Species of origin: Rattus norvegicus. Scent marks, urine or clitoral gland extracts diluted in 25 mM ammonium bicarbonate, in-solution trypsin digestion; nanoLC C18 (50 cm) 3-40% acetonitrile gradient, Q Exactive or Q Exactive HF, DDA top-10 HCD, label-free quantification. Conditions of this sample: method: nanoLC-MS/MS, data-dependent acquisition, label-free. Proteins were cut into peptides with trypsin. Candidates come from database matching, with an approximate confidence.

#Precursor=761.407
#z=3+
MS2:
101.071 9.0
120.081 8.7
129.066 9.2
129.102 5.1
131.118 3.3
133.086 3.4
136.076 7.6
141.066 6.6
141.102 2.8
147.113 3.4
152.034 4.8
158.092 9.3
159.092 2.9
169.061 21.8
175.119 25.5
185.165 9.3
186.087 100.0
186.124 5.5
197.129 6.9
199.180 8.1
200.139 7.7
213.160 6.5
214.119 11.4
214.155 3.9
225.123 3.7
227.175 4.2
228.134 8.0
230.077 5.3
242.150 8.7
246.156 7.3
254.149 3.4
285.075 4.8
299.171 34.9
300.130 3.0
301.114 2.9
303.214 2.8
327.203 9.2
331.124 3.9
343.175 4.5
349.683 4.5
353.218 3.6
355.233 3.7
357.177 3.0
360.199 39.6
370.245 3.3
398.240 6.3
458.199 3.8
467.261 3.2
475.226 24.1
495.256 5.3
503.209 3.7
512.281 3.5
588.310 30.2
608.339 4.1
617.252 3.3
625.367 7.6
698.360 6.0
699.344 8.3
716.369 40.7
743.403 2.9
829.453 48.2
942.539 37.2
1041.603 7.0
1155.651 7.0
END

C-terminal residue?
Arginine, written R.

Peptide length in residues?
It contains 21 residues.

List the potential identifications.
GQIVNLTTDNANVLLQIDNAR
Confidence: 99%

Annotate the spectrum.
101.071 [imm. Q], 158.092 [a(2)], 169.061 [b(2)-NH3], 175.119 [y(1)], 185.165 [internal-IV-CO], 186.087 [b(2)], 186.124 [internal-VN-CO], 199.180 [internal-LL-CO], 200.139 [internal-NL-CO], 213.160 [internal-IV], 214.119 [internal-VN], 214.155 [internal-QI-CO], 227.175 [internal-LL], 228.134 [internal-NL], 230.077 [internal-DN], 242.150 [internal-QI], 246.156 [y(2)], 299.171 [b(3)], 300.130 [internal-NAN], 301.114 [internal-DNA], 327.203 [internal-IVN], 331.124 [internal-TDN], 343.175 [y(3)-NH3], 349.683 [y(6)-H2O++], 355.233 [internal-LLQ], 357.177 [internal-QID], 360.199 [y(3)], 370.245 [a(4)], 398.240 [b(4)], 458.199 [y(4)-NH3], 475.226 [y(4)], 495.256 [b(5)-NH3], 512.281 [b(5)], 588.310 [y(5)], 608.339 [b(6)-NH3], 625.367 [b(6)], 698.360 [y(6)-H2O], 699.344 [y(6)-NH3], 716.369 [y(6)], 829.453 [y(7)], 942.539 [y(8)], 1041.603 [y(9)], 1155.651 [y(10)]

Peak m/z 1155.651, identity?
The annotation at m/z 1155.651 is y(10), which stands for the last 10 residues (NVLLQIDNAR), charge 1+.

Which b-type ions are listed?
b2, b3, b4, b5 and b6.